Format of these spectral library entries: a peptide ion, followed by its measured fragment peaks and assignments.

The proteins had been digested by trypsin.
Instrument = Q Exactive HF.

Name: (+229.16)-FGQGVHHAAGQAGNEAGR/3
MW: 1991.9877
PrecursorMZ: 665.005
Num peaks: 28
110.072 999 H immonium
112.088 19 R-NH3 immonium
112.870 18
158.093 30 y1-NH3
175.119 67 y1
181.109 72 int HA-CO
209.104 95 int HA
221.096 22
230.171 96 whole tag
303.178 66 y3
377.238 27 b1
400.953 33
428.239 37 b6++
482.771 116
496.767 99 b7++
532.285 31 b8++
569.771 22 y12++
619.341 164 b4
674.323 69 y7
690.413 132 a5
718.410 243 b5
827.470 73 a6
855.470 215 b6
859.402 161 y9
930.440 193 y10
984.448 24 y11-NH3
1001.479 210 y11
1138.528 67 y12
ID confidence: high, 99%

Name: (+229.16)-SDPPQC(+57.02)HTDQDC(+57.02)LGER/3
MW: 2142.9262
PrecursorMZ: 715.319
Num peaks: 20
110.072 440 H immonium
117.974 43
133.043 141 C(cam) immonium
175.119 225 y1
226.119 65 int PQ
230.171 108 whole tag
322.183 61
400.826 74
432.230 999 b2
529.282 163 b3
606.754 45 y10-H2O++
634.296 174 y5
754.397 105 b5
808.328 46 y13++
856.856 61 y14++
860.361 45 y7-NH3
877.386 114 y7
992.414 70 y8
1093.452 192 y9
1230.515 53 y10
ID confidence: high, 99%